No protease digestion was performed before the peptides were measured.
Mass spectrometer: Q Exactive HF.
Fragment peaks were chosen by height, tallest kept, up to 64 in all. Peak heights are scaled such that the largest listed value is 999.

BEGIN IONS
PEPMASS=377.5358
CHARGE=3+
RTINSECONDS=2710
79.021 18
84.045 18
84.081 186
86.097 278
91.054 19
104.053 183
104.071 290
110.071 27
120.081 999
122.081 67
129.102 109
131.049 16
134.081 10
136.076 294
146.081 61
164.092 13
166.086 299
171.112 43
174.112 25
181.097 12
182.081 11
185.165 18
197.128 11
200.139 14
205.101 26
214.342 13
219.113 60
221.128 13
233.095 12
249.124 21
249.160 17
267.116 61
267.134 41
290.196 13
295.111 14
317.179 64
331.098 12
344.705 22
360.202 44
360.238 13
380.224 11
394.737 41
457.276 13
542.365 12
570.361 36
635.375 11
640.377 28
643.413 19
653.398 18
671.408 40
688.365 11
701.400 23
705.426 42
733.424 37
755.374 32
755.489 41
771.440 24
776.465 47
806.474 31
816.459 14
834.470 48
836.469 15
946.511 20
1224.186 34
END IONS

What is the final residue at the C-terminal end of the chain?
It is phenylalanine (F).

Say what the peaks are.
120.081 F immonium, 166.086 y1, 136.076 Y immonium, 86.097 L/I immonium, 84.081 K-NH3 immonium, 104.053 M immonium, 267.116 int. YM-CO, 705.426 a6, 267.134 y2, 733.424 b6, 570.361 b5, 205.101 int. MT-CO, 249.124 y2-H2O, 84.045 E-H2O immonium, 295.111 int. YM, 200.139 b2, 457.276 b4, 233.095 int. MT, 542.365 a5

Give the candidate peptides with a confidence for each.
KAKEIYMTF
Estimated probability: 99%
Close rivals: none

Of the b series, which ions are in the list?
b2, b4, b5 and b6.

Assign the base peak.
Peak at m/z 120.081, assigned F immonium: the immonium ion of phenylalanine.